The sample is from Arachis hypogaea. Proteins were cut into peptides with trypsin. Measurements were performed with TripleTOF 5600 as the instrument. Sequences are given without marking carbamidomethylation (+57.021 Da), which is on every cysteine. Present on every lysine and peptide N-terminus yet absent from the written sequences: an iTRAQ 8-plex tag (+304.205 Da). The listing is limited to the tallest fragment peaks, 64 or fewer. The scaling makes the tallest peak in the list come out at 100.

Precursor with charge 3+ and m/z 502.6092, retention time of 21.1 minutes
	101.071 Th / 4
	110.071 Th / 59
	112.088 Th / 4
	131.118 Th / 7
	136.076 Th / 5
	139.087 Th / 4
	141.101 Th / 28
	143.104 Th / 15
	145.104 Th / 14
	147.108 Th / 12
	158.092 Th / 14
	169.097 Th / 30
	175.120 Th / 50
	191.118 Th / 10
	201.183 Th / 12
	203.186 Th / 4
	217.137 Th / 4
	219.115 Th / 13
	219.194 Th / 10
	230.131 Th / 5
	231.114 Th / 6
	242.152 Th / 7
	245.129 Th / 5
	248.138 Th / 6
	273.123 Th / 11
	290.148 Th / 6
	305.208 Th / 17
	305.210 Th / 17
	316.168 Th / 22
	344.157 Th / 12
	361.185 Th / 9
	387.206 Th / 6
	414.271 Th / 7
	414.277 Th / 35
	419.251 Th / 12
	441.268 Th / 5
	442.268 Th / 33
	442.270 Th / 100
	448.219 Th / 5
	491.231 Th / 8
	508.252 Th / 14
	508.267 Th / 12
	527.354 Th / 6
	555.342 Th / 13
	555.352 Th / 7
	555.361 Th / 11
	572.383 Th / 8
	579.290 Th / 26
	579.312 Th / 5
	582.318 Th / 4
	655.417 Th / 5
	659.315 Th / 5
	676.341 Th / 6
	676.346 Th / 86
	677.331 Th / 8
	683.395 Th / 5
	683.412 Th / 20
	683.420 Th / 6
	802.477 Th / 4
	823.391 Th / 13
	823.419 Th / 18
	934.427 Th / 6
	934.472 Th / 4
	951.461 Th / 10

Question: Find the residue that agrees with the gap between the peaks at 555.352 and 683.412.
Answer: The interval measures 128.060 and matches glutamine (Q), residue mass 128.059.

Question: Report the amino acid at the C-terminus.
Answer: R, arginine.

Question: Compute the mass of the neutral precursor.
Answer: (m/z − 1.00728) × 3 = 1504.806 Da.

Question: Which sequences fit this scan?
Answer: HLQFPAFADR
Probability: 99%

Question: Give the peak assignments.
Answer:
immonium Q 101.071
immonium H 110.071
immonium R-NH3 112.088
internal PA-CO 141.101
y1-NH3 158.092
internal PA 169.097
y1 175.120
internal AF-CO 191.118
internal AF 219.115
internal LQ 242.152
internal FP 245.129
y2-NH3 273.123
y2 290.148
tag ion 305.210
internal FPA 316.168
y3-NH3 344.157
y3 361.185
a1 414.277
b1 442.270
y4-NH3 491.231
y4 508.252
a2 527.354
b2 555.352
y5 579.290
a3 655.417
y6-NH3 659.315
y6 676.341
b3 683.412
y7 823.419
y8-NH3 934.427
y8 951.461

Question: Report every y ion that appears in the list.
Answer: y1, y2, y3, y4, y5, y6, y7 and y8.